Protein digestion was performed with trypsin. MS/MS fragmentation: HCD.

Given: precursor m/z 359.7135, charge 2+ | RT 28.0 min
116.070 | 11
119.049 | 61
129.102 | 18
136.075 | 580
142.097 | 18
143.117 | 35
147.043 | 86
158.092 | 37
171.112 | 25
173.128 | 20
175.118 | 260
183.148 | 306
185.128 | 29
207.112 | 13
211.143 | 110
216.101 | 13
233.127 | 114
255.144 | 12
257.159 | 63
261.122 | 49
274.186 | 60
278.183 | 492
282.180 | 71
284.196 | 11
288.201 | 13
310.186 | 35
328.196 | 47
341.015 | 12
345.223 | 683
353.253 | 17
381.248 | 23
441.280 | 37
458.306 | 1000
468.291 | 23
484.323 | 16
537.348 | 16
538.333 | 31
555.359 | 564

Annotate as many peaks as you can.
Y immonium: 136.075
AV-CO internal: 143.117
y1-NH3: 158.092
AV internal: 171.112
y1: 175.118
PL-CO internal: 183.148
LA internal: 185.128
PL internal: 211.143
a2: 233.127
y2-NH3: 257.159
b2: 261.122
y2: 274.186
y5 2+: 278.183
PLA internal: 282.180
LAV internal: 284.196
y3-NH3: 328.196
y3: 345.223
PLAV internal: 381.248
y4-NH3: 441.280
y4: 458.306
y5-NH3: 538.333
y5: 555.359

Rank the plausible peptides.
- YPLAVR 99%

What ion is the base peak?
Peak m/z 458.306 -> y4: the last 4 residues (LAVR), charge 1+.

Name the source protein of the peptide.
Aspartate--tRNA ligase, cytoplasmic (DARS1, P14868), residues 394 to 399; the same sequence is also encoded elsewhere (other genes: 1).

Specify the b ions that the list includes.
b2.